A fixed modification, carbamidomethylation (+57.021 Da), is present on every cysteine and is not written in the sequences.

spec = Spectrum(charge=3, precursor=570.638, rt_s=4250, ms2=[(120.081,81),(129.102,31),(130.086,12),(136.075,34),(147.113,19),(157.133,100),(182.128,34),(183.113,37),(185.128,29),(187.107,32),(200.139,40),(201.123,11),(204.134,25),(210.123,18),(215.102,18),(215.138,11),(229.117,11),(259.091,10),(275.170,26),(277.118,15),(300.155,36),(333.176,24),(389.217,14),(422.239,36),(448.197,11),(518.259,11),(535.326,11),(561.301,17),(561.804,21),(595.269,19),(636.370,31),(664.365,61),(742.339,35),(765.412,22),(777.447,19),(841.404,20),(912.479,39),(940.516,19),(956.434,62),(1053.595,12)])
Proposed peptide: LADVEELYLPYKEK [high]
Matched intensity: 36% | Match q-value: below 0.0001 | Protein match: RNA-binding transcriptional accessory protein (IGS65_004305, A0AAX1K4J3) | Protein positions: 94-107 | Residues whose order the peaks leave open: L1-A2, V4-E6, P10-E13
Identified fragments: 147.113 (y1); 664.365 (y5); 777.447 (y6); 940.516 (y7); 1053.595 (y8); 185.128 (b2); 300.155 (b3); 129.102 (y1-18); 130.086 (y1-17); 157.133 (a2); 389.217 (internal-PYK); 518.259 (internal-PYKE); 136.075 (immonium Y)
Looks chimeric with: AIDVFFDGEK, charge 2, m/z 570.78; its peaks: 333.176 (y3); 595.269 (y5); 742.339 (y6); 841.404 (y7); 956.434 (y8)

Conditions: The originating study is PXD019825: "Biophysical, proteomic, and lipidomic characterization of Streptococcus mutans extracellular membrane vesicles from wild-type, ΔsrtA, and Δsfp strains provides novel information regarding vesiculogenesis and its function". Source organism: Streptococcus mutans serotype C. The enzyme used for digestion was trypsin. For these measurements the instrument was Q Exactive HF.